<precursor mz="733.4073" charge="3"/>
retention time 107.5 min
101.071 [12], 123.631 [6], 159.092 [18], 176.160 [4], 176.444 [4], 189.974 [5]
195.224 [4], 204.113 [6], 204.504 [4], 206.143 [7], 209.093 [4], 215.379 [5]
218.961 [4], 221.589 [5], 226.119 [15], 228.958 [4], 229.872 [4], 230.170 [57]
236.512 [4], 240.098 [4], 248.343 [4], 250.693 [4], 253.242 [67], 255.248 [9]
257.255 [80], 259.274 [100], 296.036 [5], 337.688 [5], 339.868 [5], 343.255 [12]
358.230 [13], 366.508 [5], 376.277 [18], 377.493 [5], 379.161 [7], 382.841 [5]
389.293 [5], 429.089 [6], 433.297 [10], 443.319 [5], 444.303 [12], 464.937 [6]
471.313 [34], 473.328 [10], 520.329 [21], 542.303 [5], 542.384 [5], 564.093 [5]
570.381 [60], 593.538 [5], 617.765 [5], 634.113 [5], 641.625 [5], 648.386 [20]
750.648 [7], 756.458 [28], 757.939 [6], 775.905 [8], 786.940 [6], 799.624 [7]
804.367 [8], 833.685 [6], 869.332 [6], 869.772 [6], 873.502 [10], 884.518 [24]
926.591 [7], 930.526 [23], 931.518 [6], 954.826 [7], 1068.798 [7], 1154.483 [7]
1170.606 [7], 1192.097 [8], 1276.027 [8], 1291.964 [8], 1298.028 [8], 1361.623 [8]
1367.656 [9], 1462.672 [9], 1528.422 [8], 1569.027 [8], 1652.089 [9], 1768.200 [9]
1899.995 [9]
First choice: (tmt)-GALVWQQQQGPQQSGK(tmt)
Conf.: 99%
Formula: C91[13C]8H158N26[15N]2O28; Mass error: -0.4 ppm; Matched intensity: 35%; Backbone bonds with an ion: 11 of 15; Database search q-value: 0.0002; Taxon: Mytilus galloprovincialis; Residues whose order the peaks leave open: G1-A2, P11-Q12
Ion assignments: 376.277 is y1, 433.297 is y2, 520.329 is y3, 648.386 is y4, 873.502 is y6, 930.526 is y7, 358.230 is b2, 471.313 is b3, 570.381 is b4, 756.458 is b5, 884.518 is b6, 443.319 is a3, 542.384 is a4, 101.071 is Imm-Q, 159.092 is Imm-W, 230.170 is cleaved tag

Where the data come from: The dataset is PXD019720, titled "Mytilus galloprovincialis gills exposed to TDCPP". The sample originates from Mytilus galloprovincialis. Gill proteins extracted in urea/thiourea/CHAPS, pooled (4 gills), acetone-precipitated, reduced, alkylated, trypsin-digested, TMT6plex-labelled, high-pH reversed-phase fractionated (8 fractions); nanoLC-MS/MS on an LTQ Orbitrap Elite. Conditions of this sample: run type: fraction series; material: gills; mixed conditions: control, solvent control (acetone) and TDCPP 10 µg/L at 7 and 28 days; extract: high pH reversed-phase peptide fraction; fraction: fraction 7. Peptides were generated by digestion with trypsin. Data were collected on LTQ Orbitrap Elite.